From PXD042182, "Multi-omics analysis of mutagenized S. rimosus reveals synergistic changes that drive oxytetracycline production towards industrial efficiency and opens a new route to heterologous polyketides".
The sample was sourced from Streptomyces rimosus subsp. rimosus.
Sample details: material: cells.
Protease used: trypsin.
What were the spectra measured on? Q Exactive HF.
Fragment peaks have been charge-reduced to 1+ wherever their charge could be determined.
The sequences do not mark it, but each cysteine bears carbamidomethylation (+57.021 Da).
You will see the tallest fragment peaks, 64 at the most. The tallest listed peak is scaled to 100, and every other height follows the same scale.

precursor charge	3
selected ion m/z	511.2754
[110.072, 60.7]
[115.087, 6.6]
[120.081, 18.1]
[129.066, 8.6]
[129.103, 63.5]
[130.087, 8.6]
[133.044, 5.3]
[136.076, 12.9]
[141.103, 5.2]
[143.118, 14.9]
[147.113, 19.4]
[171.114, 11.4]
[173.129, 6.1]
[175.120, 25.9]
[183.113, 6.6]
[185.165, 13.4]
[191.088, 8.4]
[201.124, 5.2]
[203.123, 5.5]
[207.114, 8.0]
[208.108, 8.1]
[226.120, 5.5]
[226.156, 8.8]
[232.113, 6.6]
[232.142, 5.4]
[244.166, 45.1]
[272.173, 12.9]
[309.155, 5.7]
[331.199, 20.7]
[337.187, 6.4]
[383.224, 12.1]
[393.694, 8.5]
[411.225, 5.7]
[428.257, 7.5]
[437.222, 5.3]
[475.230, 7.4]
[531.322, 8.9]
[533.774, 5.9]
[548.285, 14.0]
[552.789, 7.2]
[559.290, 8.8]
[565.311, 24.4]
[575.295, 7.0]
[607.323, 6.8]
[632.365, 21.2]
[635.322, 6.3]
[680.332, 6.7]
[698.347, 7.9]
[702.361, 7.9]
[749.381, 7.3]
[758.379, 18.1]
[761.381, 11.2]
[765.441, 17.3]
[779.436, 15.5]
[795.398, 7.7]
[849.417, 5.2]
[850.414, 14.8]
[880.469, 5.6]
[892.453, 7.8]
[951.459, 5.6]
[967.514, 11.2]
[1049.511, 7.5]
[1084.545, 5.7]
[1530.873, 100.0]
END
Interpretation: KAVEHSTFTTVSPK
Confidence in the match: almost certain
Also possible: none
Mods: none | Molecular formula: C68H110N18O22 | Monoisotopic mass: 1530.8042 Da | Precursor error: +0.1 ppm | Intensity explained: 46% | Bonds covered: 9 of 13 | Source protein: L,D-transpeptidase LppS (lppS5, A0ABY3YZW5) | Position in protein: 132-145 | Taxon: Streptomyces rimosus | Neutral mass: 1530.804 Da
Matched peaks: 147.113 y1 +K; 244.166 y2 +P; 331.199 y3 +S; 531.322 y5 +TV; 632.365 y6 +T; 779.436 y7 +F; 967.514 y9 +ST; 552.789 y10^2+ +H; 702.361 y13^2+ +AVE; 428.257 b4; 565.311 b5 +H; 129.103 y1-H2O; 130.087 y1-NH3; 226.156 y2-H2O; 183.113 b2-NH3; 141.103 b3-H2O^2+; 411.225 b4-NH3; 548.285 b5-NH3; 635.322 b6-NH3; 1084.545 b10-H2O; 110.072 imm(H); 120.081 imm(F)